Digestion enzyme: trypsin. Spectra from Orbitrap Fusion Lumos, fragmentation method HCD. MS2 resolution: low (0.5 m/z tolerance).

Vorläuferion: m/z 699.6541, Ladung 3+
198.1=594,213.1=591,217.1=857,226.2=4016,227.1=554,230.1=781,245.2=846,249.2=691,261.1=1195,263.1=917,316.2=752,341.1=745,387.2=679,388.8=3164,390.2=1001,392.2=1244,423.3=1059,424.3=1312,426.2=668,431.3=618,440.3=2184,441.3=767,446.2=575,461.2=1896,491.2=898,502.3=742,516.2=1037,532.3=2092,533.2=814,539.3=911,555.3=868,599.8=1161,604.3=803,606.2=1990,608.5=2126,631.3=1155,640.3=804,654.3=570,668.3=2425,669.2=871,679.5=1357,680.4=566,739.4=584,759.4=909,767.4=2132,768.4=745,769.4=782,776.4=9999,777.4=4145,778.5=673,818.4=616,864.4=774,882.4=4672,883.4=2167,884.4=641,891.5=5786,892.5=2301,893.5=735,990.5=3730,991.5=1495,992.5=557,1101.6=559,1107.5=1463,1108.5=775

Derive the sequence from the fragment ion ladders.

The precursor is at m/z 699.6541, its charge is 3+, and its neutral mass is 2095.940 Da.

The y series goes from the C-terminus, and its starting value is water plus a proton (19.018):
y2 261.1: +242.1 = possibly E + L/I, or K/Q + N
y3 390.2: +129.1 = E
y4 461.2: +71.0 = A
y5 532.3: +71.1 = A
y6 679.5: +147.2 = F
y7 776.4: +96.9 = P
y8 891.5: +115.1 = D
y9 990.5: +99.0 = V
Intact peptide (MH+) less the final y ion: 1106.4 = a gap of unknown composition

With a proton (1.007) as the starting point, the b ladder from the N-terminus reads:
b? 424.3: +423.3 = a gap of unknown composition
b? 539.3: +115.0 = D
b? 668.3: +129.0 = E
b? 767.4: +99.1 = V
b? 882.4: +115.0 = D
b? 1107.5: +225.1 = possibly K/Q + P

The steps fix [gap 423.3]DEVD[gap 225.1]VDPFAAE[gap 242.1], where a mass stands for residues that they leave open.

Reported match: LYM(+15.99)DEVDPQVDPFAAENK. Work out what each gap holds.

LYM(+15.99) accounts for the 423.3 gap (calc. 423.183).
PQ accounts for the 225.1 gap (calc. 225.111).
NK accounts for the 242.1 gap (calc. 242.138).
Calculated mass 2095.941 Da; observed 2095.940 Da.

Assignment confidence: 99%
Peak annotations:
776.4,y7
891.5,y8
882.4,b7
777.4,y7 iso1
990.5,y9
388.8,y7++
668.3,b5
892.5,y8 iso1
883.4,b7 iso1
767.4,b6
608.5,y11++
532.3,y5
461.2,y4
991.5,y9 iso1
1107.5,b9
679.5,y6
424.3,b3
261.1,y2
390.2,y3
539.3,b4
759.4,y7-NH3
669.2,b5 iso1
533.2,y5 iso1
640.3,a5
1108.5,b9 iso1
864.4,b7-H2O
768.4,b6 iso1
249.2,a2
739.4,a6
446.2,y8++
680.4,y6 iso1
1101.6,y10-NH3